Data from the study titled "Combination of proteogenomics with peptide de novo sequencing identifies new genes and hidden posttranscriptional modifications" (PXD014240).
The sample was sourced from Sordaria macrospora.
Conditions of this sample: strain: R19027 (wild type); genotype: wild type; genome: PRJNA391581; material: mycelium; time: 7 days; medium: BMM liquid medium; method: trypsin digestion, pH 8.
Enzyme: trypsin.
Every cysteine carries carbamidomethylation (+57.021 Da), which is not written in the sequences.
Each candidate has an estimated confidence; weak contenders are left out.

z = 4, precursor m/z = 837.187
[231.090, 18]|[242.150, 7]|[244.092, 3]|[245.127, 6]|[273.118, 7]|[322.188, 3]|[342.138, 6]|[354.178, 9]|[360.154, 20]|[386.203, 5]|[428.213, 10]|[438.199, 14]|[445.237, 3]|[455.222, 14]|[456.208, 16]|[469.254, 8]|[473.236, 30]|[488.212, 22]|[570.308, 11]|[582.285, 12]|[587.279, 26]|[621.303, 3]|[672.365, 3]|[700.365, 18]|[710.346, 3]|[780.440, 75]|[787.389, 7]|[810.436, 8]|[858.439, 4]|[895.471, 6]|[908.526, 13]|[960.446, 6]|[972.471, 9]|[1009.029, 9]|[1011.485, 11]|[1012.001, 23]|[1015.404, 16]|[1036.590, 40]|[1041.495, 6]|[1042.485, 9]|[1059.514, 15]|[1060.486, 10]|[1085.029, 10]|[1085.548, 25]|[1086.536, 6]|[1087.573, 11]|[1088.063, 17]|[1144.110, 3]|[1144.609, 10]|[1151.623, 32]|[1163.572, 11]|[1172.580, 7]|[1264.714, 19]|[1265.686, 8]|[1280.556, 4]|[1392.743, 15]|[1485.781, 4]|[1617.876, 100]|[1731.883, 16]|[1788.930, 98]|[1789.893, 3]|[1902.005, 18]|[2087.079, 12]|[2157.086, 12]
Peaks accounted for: 242.15 is QL internal, 244.09 is DQ internal, 245.13 is PF internal, 273.12 is SAN internal, 322.19 is y2, 342.14 is b4-H2O, 354.18 is PQQ internal, 360.15 is b4, 386.20 is ISAN internal, 445.24 is a5, 455.22 is b5-H2O, 456.21 is b5-NH3, 469.25 is y3, 473.24 is b5, 488.21 is PFDQ internal, 570.31 is y4, 582.29 is PQQLD internal, 587.28 is PFDQV internal, 700.37 is PFDQVI internal, 710.35 is PQQLDQ internal, 780.44 is y6, 908.53 is y7, 960.45 is b9, 1036.59 is y8, 1041.50 is b10-H2O, 1042.49 is b10-NH3, 1059.51 is b10, 1087.57 is y19++, 1144.11 is y20++, 1151.62 is y9, 1172.58 is b11, 1264.71 is y10, 1392.74 is y11, 1617.88 is y13, 1731.88 is y14, 1788.93 is y15, 1902.01 is y16, 2087.08 is y18, 2157.09 is y19-NH3
ID: GTSNLPFDQVISANIGNPQQLDQKPITFFR
Conf.: almost certain
Modified residues: none
Molecular formula: C150H233N41O46
Calculated mass: 3344.7153 Da
Matched intensity: 75%
Bonds covered: 19 of 29